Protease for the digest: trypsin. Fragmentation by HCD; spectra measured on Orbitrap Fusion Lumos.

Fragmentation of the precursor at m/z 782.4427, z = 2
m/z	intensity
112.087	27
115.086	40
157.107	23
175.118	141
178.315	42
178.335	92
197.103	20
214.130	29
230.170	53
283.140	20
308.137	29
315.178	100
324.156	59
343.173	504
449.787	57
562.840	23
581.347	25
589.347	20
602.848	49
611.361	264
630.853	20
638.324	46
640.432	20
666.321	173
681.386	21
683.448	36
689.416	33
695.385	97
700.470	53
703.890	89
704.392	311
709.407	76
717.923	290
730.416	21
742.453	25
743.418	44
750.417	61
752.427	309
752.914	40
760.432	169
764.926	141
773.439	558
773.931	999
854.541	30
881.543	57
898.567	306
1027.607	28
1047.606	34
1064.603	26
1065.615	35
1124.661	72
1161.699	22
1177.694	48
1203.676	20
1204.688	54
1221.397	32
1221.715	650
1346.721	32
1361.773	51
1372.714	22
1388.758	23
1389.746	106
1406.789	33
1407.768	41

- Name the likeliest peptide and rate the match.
  EGRPPEPTPAK[TMT6plex]R [near certain, 99%]

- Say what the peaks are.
  - Imm-R-NH3, 112.087
- y1-H2O, 157.107
- y1, 175.118
- internal-GR, 214.130
- cleaved tag, 230.170
- a3, 315.178
- internal-PPE, 324.156
- b3, 343.173
- y6²⁺, 449.787
- y8²⁺, 562.840
- y9-NH3²⁺, 602.848
- y9²⁺, 611.361
- a6, 638.324
- b6, 666.321
- y4-NH3, 683.448
- y10²⁺, 689.416
- b11²⁺, 695.385
- y4, 700.470
- y11-NH3²⁺, 709.407
- y11²⁺, 717.923
- parent-H2O²⁺, 773.439
- parent-NH3²⁺, 773.931
- y6-NH3, 881.543
- y6, 898.567
- y7, 1027.607
- y8, 1124.661
- y9-NH3, 1204.688
- y9, 1221.715

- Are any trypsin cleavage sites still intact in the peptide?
  1 skipped, after K11.

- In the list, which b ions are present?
  b3, b6 and b11.